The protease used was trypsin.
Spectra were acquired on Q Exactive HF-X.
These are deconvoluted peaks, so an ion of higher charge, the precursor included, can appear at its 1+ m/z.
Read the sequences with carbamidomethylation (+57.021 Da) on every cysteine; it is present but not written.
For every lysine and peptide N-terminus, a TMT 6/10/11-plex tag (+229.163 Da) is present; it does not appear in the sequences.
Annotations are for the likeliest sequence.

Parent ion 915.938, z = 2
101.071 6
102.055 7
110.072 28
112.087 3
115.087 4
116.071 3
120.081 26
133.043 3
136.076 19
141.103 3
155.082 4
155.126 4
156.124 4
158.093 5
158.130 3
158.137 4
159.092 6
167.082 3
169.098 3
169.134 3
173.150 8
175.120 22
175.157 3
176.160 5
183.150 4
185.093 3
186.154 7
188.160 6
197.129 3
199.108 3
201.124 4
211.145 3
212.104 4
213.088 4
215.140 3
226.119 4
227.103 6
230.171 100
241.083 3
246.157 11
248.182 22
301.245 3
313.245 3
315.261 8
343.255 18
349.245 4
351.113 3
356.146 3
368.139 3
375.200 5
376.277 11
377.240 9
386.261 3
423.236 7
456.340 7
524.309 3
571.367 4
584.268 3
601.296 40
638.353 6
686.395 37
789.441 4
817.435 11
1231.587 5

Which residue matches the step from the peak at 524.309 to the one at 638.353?
The peaks are 114.044 apart, matching asparagine (N) with residue mass 114.043.

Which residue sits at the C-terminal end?
Arginine (R).

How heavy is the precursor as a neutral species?
It is 1829.861 Da, since (m/z − 1.00728) × 2 gives that value.

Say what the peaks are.
E immonium 102.055; R-NH3 immonium 112.087; F immonium 120.081; C(cam) immonium 133.043; y1-NH3 158.093; y1 175.120; intact tag 230.171; y2 246.157; a1 349.245; internal PEE 356.146; y3 375.200; b1 377.240; b2 524.309; y5-NH3 584.268; y5 601.296; b3 638.353

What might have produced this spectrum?
FFNFCGLDPEEAR
Reliability: 0.99

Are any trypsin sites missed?
Missed sites: 0.

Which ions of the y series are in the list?
y1, y2, y3 and y5.